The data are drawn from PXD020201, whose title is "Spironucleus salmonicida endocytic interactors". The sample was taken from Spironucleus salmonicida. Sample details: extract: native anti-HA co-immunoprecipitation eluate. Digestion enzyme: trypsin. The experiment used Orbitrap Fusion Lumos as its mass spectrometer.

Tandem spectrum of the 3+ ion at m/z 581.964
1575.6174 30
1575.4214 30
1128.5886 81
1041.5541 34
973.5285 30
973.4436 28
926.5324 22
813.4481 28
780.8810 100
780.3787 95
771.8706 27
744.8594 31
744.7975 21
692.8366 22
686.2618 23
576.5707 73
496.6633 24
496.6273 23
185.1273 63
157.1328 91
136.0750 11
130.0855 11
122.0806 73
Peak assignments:
130.0855,y1-NH3
136.0750,Y immonium
157.1328,a2
185.1273,b2
692.8366,y12-NH3^2
744.8594,y13^2
771.8706,y14-NH3^2
780.3787,y14^2
780.8810,y14^2 13C
813.4481,y6
926.5324,y7
1041.5541,y8
1128.5886,y9
Peptide candidates:
* ALASDSASDIEKFYVK [0.90]
Calculated monoisotopic mass: 1742.8727 Da
Intensity explained: 63%
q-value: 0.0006
From protein: Dynein heavy chain (SS50377_14661, V6LX80)
Position in protein: 2952-2967
Measured neutral mass: 1742.870 Da
Order not shown by the fragments: A1-L2, S4-A7, E11-K16